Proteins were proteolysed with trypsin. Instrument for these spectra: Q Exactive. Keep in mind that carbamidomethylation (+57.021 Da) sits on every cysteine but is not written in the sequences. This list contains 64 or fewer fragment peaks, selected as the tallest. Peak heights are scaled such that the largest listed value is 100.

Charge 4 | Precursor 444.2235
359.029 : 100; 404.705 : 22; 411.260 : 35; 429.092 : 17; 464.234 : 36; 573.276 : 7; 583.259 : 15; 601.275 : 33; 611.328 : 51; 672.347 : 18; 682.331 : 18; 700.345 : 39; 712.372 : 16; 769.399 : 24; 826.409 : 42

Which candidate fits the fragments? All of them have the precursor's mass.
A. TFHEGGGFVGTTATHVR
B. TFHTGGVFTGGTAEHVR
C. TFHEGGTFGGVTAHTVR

Candidate B.

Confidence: 0.99
Interpreted peaks: 611.328 is y5, 826.409 is y8, 700.345 is b7, 464.234 is y9²⁺, 601.275 is b6, 769.399 is y7, 404.705 is y8-H2O²⁺, 672.347 is a7, 682.331 is b14²⁺, 712.372 is y6, 583.259 is b6-H2O, 573.276 is b12-H2O²⁺